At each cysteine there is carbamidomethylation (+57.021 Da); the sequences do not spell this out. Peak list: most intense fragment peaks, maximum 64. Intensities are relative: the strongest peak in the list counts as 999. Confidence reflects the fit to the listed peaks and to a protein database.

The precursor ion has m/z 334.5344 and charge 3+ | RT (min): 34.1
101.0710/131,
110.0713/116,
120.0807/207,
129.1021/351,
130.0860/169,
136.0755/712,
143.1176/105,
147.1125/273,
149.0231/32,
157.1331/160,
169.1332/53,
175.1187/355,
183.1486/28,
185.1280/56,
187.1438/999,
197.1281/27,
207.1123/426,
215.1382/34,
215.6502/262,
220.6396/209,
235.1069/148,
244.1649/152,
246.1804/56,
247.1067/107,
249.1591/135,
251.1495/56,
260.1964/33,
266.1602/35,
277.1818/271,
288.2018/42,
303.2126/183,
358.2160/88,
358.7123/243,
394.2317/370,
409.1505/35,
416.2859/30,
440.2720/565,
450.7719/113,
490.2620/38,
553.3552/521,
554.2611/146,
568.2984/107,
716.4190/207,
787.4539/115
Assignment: TLAYIHKR
Posterior probability: 0.99
Also possible: none in contention
Modified residues: none
Formula: C46H76N14O11
Monoisotopic mass: 1000.5818 Da
Precursor error: -0.4 ppm
Measured neutral mass: 1000.581 Da
Matched peaks: 110.0713 immonium H; 136.0755 immonium Y; 157.1331 internal LA-CO; 175.1187 y1; 185.1280 internal LA; 187.1438 a2; 197.1281 b2-H2O; 207.1123 internal AY-CO; 215.1382 b2; 220.6396 y3^2; 235.1069 internal AY; 251.1495 internal IH; 266.1602 internal HK; 277.1818 y4^2; 303.2126 y2; 358.7123 y5^2; 394.2317 y6^2; 440.2720 y3; 450.7719 y7^2; 553.3552 y4; 716.4190 y5; 787.4539 y6

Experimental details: Organism of origin: Nautilia sp. PV-1. Digestion protease: trypsin. The spectra were recorded on Q Exactive HF.